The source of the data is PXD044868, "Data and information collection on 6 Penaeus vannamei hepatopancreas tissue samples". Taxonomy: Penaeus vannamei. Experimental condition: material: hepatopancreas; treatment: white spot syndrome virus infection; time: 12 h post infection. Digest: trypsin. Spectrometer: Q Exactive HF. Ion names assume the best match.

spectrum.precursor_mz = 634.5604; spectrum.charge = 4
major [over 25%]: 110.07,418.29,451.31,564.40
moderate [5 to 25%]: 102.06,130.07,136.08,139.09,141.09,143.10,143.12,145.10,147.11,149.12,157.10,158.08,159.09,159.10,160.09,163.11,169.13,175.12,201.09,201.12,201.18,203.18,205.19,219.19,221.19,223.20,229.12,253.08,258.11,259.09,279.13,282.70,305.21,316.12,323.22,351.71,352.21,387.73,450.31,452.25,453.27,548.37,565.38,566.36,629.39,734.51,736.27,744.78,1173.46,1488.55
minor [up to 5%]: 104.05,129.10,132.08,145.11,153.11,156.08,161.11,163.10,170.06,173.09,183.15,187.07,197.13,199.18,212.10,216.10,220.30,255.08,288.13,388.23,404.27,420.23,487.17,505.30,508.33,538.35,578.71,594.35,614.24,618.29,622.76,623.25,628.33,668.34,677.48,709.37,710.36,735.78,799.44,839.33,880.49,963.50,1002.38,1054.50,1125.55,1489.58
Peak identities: 451.31 [y1 +K[iTRAQ8plex]] | 564.40 [y2 +I] | 282.70 [y2²⁺] | 677.48 [y3 +I] | 734.51 [y4 +G] | 316.12 [b2 +WE] | 839.33 [b6] | 1002.38 [b7 +Y] | 1173.46 [b9 +GN] | 622.76 [b10²⁺ +A] | 1488.55 [b12 +ED] | 744.78 [b12²⁺] | 578.71 [b9-NH3²⁺] | 614.24 [b10-NH3²⁺] | 735.78 [b12-H2O²⁺] | 736.27 [b12-NH3²⁺] | 288.13 [a2] | 258.11 [internal AEG] | 102.06 [imm E] | 110.07 [imm H] | 136.08 [imm Y] | 159.09 [imm W]
Potential peptides: {"WEEEHQYGNAEDIAEGIIK[iTRAQ8plex]": 0.99}
Modifications: an iTRAQ 8-plex tag on K19
Chemical formula: C105[13C]7H167N28[15N]O38
Explained intensity: 37%
Cleavages seen: 10 of 18
From protein: Uncharacterized protein (C7M84_022289, A0A3R7MS62)
Position in protein: 54-72
Observed mass: 2534.212 Da
Order not fixed by the main ion series: W1-E2, E3-Q6, G8-N9, E11-D12, I13-E15